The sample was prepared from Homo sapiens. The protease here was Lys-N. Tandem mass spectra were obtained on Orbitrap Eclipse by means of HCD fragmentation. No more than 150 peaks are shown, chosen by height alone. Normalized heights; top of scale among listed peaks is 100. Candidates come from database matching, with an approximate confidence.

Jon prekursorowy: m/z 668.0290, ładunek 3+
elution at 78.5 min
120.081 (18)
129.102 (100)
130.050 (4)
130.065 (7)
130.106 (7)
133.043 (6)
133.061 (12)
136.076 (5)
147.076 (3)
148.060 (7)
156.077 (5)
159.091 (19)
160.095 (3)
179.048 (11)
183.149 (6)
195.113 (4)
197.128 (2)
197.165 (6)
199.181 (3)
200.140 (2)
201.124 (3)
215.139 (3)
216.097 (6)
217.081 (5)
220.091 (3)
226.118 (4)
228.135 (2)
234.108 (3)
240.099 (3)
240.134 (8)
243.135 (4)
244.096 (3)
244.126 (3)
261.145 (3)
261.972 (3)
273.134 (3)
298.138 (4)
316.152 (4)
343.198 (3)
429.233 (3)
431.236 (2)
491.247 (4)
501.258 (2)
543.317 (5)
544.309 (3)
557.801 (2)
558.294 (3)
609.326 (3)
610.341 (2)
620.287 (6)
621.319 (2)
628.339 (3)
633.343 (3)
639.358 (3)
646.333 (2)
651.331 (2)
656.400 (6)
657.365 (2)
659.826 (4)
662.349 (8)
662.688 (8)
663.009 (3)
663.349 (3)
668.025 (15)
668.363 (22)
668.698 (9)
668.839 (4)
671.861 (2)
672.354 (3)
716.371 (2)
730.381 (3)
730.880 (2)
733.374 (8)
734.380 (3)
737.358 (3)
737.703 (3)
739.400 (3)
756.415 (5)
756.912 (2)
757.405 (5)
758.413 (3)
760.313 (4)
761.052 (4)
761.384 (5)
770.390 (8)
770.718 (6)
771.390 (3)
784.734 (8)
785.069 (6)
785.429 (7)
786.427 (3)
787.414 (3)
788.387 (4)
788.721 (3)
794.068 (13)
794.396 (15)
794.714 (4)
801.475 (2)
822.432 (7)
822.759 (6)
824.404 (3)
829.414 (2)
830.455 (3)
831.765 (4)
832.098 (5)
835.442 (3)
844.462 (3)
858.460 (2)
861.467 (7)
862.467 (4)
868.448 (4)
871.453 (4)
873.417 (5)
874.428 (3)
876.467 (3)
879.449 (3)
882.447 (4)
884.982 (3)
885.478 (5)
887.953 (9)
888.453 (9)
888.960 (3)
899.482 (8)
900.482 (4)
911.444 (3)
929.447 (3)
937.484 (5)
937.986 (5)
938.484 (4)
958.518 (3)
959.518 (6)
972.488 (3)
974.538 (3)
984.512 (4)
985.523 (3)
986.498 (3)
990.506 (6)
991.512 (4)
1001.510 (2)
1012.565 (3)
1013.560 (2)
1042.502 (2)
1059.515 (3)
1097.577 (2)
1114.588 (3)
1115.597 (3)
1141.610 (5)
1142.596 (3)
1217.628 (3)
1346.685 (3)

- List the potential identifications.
  1) KVDSLLENLEKIEKEQS, 99%

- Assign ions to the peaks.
  y2-H2O 216.097, y2-NH3 217.081, y2 234.108, internal DSL-H2O 298.138, internal DSL 316.152, b3 343.198, internal DSLL 429.233, y7^2+ 431.236, y4 491.247, b5 543.317, y10^2+ 609.326, y5 620.287, b6-NH3 639.358, b6 656.400, precursor-NH3^3+ 662.349, precursor-NH3^3+ iso1 662.688, precursor^3+ 668.025, precursor^3+ iso1 668.363, precursor^3+ iso2 668.698, y12^2+ 730.381, y12^2+ iso1 730.880, y6 733.374, y6 iso1 734.380, b13^2+ 756.415, b13^2+ iso1 756.912, b7 785.429, b7 iso1 786.427, y14^2+ 830.455, y7 861.467, y7 iso1 862.467, b15-NH3^2+ 876.467, y15-NH3^2+ 879.449, b8-NH3 882.447, b15^2+ 884.982, b15^2+ iso1 885.478, y15^2+ 887.953, y15^2+ iso1 888.453, y15^2+ iso2 888.960, b8 899.482, b8 iso1 900.482, y16^2+ 937.484, y16^2+ iso1 937.986, y16^2+ iso2 938.484, y8-H2O 972.488, y8 990.506, y8 iso1 991.512, b9 1012.565, b9 iso1 1013.560, b10 1141.610, y10 1217.628, y11 1346.685

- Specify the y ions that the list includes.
  y2, y4, y5, y6, y7, y8, y10, y11, y12, y14, y15 and y16.

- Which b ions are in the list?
  b3, b5, b6, b7, b8, b9, b10, b13 and b15.

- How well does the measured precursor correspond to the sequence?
  Compared with the calculated m/z (668.0283), the error amounts to +1.1 ppm.